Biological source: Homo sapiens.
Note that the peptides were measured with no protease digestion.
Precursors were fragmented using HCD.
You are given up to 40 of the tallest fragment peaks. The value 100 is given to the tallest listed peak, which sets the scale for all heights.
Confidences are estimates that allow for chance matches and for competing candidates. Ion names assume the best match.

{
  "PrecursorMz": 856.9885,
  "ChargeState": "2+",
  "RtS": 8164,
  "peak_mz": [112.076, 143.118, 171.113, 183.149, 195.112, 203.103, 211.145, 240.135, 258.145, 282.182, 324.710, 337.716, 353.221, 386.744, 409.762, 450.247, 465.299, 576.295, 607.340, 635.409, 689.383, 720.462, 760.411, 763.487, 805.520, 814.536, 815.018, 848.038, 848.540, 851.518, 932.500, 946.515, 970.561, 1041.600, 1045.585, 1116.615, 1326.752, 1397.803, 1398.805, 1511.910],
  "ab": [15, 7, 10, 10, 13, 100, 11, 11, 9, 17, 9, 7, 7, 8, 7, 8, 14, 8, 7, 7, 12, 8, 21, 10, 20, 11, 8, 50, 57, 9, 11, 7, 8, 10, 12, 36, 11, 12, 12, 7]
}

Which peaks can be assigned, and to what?
y2 = 203.10; b12 = 1116.62; int LAP = 282.18; b11 = 1045.59; b15 isotope = 1398.81; b15 = 1397.80; b14 = 1326.75; b10 = 932.50; b3-H2O = 240.14; b2 = 171.11; b3 = 258.15; a2 = 143.12; int ALAP = 353.22; b13++ = 607.34

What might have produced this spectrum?
1. GLSVPNVHGALAPLAIPS: very high

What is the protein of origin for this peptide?
Polypyrimidine tract-binding protein 1 (PTBP1, P26599), residues 324 to 341.